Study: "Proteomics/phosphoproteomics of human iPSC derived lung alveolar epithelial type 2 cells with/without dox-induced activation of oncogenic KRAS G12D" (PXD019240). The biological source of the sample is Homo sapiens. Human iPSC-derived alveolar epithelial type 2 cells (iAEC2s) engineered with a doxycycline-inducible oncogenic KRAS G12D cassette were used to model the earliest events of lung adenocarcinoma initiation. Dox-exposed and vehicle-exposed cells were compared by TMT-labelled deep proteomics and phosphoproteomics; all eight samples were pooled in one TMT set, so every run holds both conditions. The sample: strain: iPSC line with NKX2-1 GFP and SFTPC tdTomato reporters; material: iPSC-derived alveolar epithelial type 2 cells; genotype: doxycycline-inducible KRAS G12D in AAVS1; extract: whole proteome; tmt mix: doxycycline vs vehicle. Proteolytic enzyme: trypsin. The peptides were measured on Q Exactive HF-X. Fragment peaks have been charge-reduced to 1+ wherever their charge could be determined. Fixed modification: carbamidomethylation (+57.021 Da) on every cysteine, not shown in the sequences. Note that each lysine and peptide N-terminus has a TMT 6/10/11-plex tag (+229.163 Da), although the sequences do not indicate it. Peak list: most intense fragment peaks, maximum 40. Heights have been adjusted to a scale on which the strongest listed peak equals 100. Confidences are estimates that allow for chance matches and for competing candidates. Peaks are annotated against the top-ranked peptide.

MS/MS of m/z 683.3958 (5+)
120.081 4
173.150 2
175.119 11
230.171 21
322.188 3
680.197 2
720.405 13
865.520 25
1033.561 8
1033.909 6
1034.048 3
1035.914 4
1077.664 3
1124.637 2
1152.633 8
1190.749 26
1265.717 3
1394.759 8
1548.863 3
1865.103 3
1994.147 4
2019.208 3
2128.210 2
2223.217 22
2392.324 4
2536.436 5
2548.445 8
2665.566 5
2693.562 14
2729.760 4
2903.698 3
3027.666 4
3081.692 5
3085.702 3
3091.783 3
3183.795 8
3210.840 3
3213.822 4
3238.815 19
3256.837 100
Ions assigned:
* 175.119 = y1
* 322.188 = y2
* 720.405 = y6
* 1077.664 = y7
* 1190.749 = y8
* 1548.863 = y11
* 2019.208 = y13
* 2548.445 = y18
* 865.520 = b3
* 1152.633 = b6
* 1265.717 = b7
* 1394.759 = b8
* 1865.103 = b10
* 1994.147 = b11
* 2223.217 = b13
* 2693.562 = b15
* 2903.698 = b17
* 3091.783 = b19
* 1124.637 = a6
* 2665.566 = a15
* 120.081 = F immonium
* 230.171 = intact tag
Top candidate: YKDGTELELKENDIKPLTSFR
Assignment confidence: 99%
Runners-up: none in contention
PTMs: only the fixed ones
Calculated monoisotopic mass: 3411.9425 Da
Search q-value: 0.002
Observed mass: 3411.943 Da
Order not shown by the fragments: Y1-D3, G4-E6, L9-K10, N12-D13, P16-L17, T18-S19